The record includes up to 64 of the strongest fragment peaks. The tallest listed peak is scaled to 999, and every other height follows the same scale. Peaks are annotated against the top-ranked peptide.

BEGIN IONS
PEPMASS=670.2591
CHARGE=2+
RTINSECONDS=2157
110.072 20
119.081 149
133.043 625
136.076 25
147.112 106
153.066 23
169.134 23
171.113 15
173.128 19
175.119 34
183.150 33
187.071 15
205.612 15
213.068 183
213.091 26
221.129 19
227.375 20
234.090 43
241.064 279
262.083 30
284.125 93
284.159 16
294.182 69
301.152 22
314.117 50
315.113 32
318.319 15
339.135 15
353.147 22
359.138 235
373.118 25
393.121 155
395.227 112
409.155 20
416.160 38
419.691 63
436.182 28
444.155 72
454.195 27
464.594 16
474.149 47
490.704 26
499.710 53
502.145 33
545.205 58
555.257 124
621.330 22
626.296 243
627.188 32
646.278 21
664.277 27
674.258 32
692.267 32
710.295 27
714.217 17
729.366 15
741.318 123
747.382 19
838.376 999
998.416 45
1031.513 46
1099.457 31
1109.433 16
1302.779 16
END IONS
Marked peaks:
147.112  y_1
294.182  y_2
395.227  y_3
555.257  y_4
626.296  y_5
741.318  y_6
838.376  y_7
419.691  y_7^2+
998.416  y_8
499.710  y_8^2+
1099.457  y_9
241.064  b_2
502.145  b_4
714.217  b_6
490.704  y_8-18^2+
213.068  a_2
314.117  a_3
474.149  a_4
187.071  internal-DA
234.090  internal-TC(cam)-28
262.083  internal-TC(cam)
284.125  internal-PDA
359.138  internal-PTC(cam)
373.118  internal-C(cam)PD
409.155  internal-C(cam)TF
444.155  internal-C(cam)PDA
545.205  internal-PDAC(cam)T
692.267  internal-PDAC(cam)TF
133.043  immonium C(cam)
Interpretation: C(pyrocam)PTC(cam)PDAC(cam)TFK, 75% / another sequence or form, 25%
Neutral mass: 1338.504 Da

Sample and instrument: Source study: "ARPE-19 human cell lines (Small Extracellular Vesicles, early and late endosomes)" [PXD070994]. The sample is from Homo sapiens. Sample details: strain: ARPE-19; material: small extracellular vesicles. Protein digestion was performed with trypsin. The peptides were measured on Q Exactive HF.